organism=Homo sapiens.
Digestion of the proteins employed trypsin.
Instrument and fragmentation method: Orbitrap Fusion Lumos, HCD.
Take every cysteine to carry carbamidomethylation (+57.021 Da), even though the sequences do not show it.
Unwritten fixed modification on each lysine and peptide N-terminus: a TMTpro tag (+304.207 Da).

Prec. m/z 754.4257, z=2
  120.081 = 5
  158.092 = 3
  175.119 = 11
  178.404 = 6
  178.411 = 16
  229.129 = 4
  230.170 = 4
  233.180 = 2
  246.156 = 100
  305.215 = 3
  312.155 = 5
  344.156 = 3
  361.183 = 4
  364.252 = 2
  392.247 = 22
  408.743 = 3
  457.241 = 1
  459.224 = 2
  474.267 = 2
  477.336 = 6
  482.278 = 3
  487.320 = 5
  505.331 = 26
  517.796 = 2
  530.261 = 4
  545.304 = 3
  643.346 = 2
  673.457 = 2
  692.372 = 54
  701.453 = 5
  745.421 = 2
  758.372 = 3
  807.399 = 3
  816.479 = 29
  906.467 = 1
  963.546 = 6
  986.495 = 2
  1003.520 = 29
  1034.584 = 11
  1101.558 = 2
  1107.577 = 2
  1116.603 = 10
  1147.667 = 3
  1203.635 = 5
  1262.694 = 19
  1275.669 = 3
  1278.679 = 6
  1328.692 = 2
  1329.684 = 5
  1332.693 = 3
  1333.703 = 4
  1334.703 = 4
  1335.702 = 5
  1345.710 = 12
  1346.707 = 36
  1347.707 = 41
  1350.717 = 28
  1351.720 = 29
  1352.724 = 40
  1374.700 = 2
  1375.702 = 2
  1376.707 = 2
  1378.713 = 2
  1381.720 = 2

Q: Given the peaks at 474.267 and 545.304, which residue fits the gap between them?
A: Measured gap 71.037 versus residue mass 71.037: a match to alanine (A).

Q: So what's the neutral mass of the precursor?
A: 1506.837 Da. Working: subtract the proton mass 1.00728 from the m/z, then multiply by 2.

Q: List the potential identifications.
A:
1. SLPVDFAIDAR	0.99

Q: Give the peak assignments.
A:
ion	m/z
imm. F	120.081
y1-NH3	158.092
y1	175.119
y2-NH3	229.129
y2	246.156
tag ion	305.215
internal PVD	312.155
y3-NH3	344.156
y3	361.183
a1	364.252
b1	392.247
y4-NH3	457.241
internal PVDF	459.224
y4	474.267
a2	477.336
b2-H2O	487.320
b2	505.331
internal PVDFA	530.261
y5	545.304
internal PVDFAI	643.346
a4	673.457
y6	692.372
b4	701.453
precursor-H2O^2	745.421
y7	807.399
b5	816.479
y8	906.467
b6	963.546
y9-NH3	986.495
y9	1003.520
b7	1034.584
y10	1116.603
b8	1147.667
b9	1262.694

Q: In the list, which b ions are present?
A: b1, b2, b4, b5, b6, b7, b8 and b9.

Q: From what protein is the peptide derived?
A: Filamin-B (FLNB, O75369), residues 1535 to 1545.

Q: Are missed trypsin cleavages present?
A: No missed sites.

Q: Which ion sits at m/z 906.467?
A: m/z 906.467 is due to y8, that is, the last 8 residues (VDFAIDAR), charge 1+.